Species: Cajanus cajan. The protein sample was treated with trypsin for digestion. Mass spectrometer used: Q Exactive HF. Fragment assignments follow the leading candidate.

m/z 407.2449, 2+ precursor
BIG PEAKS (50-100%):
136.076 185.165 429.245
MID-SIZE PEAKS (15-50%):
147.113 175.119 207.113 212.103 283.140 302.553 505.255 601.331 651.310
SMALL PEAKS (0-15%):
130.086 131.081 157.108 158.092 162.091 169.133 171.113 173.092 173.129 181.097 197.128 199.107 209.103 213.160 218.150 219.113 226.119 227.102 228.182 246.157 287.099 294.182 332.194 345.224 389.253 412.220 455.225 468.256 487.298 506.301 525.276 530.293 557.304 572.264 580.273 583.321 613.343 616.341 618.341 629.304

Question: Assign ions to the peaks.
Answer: 147.113 -> y1, 218.150 -> y2, 332.194 -> y3, 429.245 -> y4, 530.293 -> y5, 601.331 -> y6, 213.160 -> b2, 130.086 -> y1-NH3, 412.220 -> y4-NH3, 583.321 -> y6-H2O, 185.165 -> a2, 283.140 -> PNA internal

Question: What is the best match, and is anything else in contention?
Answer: VIATPNAK (confident)

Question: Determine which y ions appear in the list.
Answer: y1, y2, y3, y4, y5 and y6.

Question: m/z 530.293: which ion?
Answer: The peak at m/z 530.293 is the ion y5, which here means the last 5 residues (TPNAK), charge 1+.

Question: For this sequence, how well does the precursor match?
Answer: Calculated m/z: 407.2451; error: -0.4 ppm.

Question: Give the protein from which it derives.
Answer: Metallo-beta-lactamase domain-containing protein (KK1_002444, A0A151SN07), residues 158 to 165.